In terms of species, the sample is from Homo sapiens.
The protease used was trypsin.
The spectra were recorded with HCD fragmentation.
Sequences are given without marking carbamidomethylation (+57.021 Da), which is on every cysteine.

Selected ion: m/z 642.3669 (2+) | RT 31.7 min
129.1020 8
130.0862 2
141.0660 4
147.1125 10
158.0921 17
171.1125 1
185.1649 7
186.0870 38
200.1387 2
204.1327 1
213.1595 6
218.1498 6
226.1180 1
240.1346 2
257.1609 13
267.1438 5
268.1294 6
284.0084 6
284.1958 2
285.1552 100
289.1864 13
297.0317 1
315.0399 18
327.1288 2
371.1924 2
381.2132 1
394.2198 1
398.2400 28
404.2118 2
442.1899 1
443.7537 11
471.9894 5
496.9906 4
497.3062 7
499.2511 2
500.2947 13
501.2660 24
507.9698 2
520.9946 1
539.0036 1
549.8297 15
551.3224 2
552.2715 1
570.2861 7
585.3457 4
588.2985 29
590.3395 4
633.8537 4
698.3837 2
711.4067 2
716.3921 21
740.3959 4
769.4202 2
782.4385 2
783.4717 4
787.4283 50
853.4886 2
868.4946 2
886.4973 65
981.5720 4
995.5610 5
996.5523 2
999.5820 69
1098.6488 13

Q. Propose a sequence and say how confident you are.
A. NAVIVAKSPDAAK
P(correct): 0.99

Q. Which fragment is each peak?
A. [(129.10, "y1-H2O"), (130.09, "y1-NH3"), (147.11, "y1"), (158.09, "a2"), (171.11, "AV internal"), (185.16, "VI-CO internal"), (186.09, "b2"), (200.14, "y2-H2O"), (213.16, "VI internal"), (218.15, "y2"), (257.16, "a3"), (267.14, "b3-H2O"), (268.13, "b3-NH3"), (284.20, "AVI internal"), (285.16, "b3"), (289.19, "y3"), (381.21, "b4-NH3"), (394.22, "y8²⁺"), (398.24, "b4"), (404.21, "y4"), (443.75, "y9²⁺"), (497.31, "b5"), (500.29, "y10²⁺"), (501.27, "y5"), (549.83, "y11²⁺"), (551.32, "b6-NH3"), (570.29, "y6-H2O"), (585.35, "y12²⁺"), (588.30, "y6"), (633.85, "precursor-NH3²⁺"), (698.38, "y7-H2O"), (716.39, "y7"), (769.42, "y8-H2O"), (783.47, "b8"), (787.43, "y8"), (868.49, "y9-H2O"), (886.50, "y9"), (981.57, "y10-H2O"), (999.58, "y10"), (1098.65, "y11")]

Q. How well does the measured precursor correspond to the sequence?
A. The theoretical value, m/z 642.3695, yields a relative error of -4.1 ppm.

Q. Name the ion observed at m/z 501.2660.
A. m/z 501.2660 is identified as y5, representing the last 5 residues (PDAAK), charge 1+.

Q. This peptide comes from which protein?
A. Phosphoribosyl pyrophosphate synthase-associated protein 1 (PRPSAP1, Q14558), residues 170 to 182.

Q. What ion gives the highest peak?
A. The ion observed at m/z 285.1552 is b3. It represents the first 3 residues (NAV), charge 1+.